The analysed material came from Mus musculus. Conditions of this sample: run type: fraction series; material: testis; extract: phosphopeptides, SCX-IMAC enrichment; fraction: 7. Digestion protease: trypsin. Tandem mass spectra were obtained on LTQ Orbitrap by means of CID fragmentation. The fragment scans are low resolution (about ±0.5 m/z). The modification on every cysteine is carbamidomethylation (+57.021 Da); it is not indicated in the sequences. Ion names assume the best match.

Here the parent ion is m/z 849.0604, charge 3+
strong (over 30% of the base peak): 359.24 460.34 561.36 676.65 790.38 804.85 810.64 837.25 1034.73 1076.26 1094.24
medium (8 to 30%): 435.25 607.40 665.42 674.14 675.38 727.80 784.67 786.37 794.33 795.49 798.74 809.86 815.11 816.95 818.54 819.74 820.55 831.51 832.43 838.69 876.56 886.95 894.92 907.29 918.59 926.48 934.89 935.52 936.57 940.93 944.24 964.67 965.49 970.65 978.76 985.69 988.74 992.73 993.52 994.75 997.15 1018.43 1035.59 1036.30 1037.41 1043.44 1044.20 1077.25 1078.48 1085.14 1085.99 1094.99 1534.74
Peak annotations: 359.24 y3 | 460.34 y4 | 561.36 y5 | 918.59 y8 | 607.40 y10²⁺ | 876.56 y15²⁺ | 940.93 y16²⁺ | 665.42 b6 | 794.33 b7 | 964.67 b9 | 1078.48 b10 | 1043.44 b18²⁺ | 1094.24 b19²⁺ | 786.37 y7-NH3 | 944.24 b17-H3PO4²⁺ | 1034.73 b18-H2O²⁺ | 1085.14 b19-H2O²⁺ | 936.57 b16²⁺ or a9 | 965.49 b9 M+1
Candidate: KLVNPLELGNS[Phospho]SS[Phospho]QDEITTPSR
Confidence in the match: 0.45
Other candidates: KLVNPLELGNSS[Phospho]S[Phospho]QDEITTPSR, 0.35; KLVNPLELGNS[Phospho]S[Phospho]SQDEITTPSR, 0.20
Positional isomers that this scan does not fully resolve.
Protein match: Synaptonemal complex protein 2 (Sycp2, Q9CUU3) | Neutral mass: 2544.159 Da